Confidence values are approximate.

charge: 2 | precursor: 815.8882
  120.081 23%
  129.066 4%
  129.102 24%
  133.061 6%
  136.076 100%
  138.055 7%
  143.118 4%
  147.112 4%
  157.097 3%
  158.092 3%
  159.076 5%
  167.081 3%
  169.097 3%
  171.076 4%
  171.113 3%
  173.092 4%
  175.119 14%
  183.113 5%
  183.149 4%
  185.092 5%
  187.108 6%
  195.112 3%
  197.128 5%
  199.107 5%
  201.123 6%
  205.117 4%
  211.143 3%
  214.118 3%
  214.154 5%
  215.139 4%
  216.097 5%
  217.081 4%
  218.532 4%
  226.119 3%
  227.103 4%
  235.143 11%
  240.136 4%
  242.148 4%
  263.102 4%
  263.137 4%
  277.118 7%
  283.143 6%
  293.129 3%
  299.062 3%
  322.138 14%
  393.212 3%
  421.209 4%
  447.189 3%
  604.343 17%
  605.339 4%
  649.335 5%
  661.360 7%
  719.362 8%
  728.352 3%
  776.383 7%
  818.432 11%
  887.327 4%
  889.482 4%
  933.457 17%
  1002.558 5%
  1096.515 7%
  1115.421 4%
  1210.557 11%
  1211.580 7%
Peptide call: TGYVNYDVDTTNLR
Estimated confidence: 0.99
Mods: none
Backbone bonds with an ion: 9 of 13
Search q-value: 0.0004
Ions assigned:
  120.081 23% <?>
  129.066 4% <?>
  129.102 24% <?>
  133.061 6% <?>
  136.076 100% <imm Y>
  138.055 7% <?>
  143.118 4% <?>
  147.112 4% <?>
  157.097 3% <?>
  158.092 3% <y1-NH3>
  159.076 5% <b2>
  167.081 3% <?>
  169.097 3% <?>
  171.076 4% <?>
  171.113 3% <?>
  173.092 4% <?>
  175.119 14% <y1>
  183.113 5% <?>
  183.149 4% <?>
  185.092 5% <?>
  187.108 6% <?>
  195.112 3% <?>
  197.128 5% <?>
  199.107 5% <?>
  201.123 6% <?>
  205.117 4% <?>
  211.143 3% <?>
  214.118 3% <internal VN>
  214.154 5% <?>
  215.139 4% <?>
  216.097 5% <internal TN>
  217.081 4% <internal DT>
  218.532 4% <?>
  226.119 3% <?>
  227.103 4% <?>
  235.143 11% <internal YV-CO>
  240.136 4% <?>
  242.148 4% <?>
  263.102 4% <?>
  263.137 4% <internal YV>
  277.118 7% <?>
  283.143 6% <?>
  293.129 3% <?>
  299.062 3% <?>
  322.138 14% <b3>
  393.212 3% <a4>
  421.209 4% <b4>
  447.189 3% <?>
  604.343 17% <y5>
  605.339 4% <?>
  649.335 5% <?>
  661.360 7% <?>
  719.362 8% <y6>
  728.352 3% <y12-NH3^2>
  776.383 7% <?>
  818.432 11% <y7>
  887.327 4% <?>
  889.482 4% <?>
  933.457 17% <y8>
  1002.558 5% <?>
  1096.515 7% <y9>
  1115.421 4% <?>
  1210.557 11% <y10>
  1211.580 7% <?>

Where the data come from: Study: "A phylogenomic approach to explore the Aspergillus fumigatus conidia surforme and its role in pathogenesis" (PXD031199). Proteins were cut into peptides with trypsin. Spectrometer: Q Exactive HF.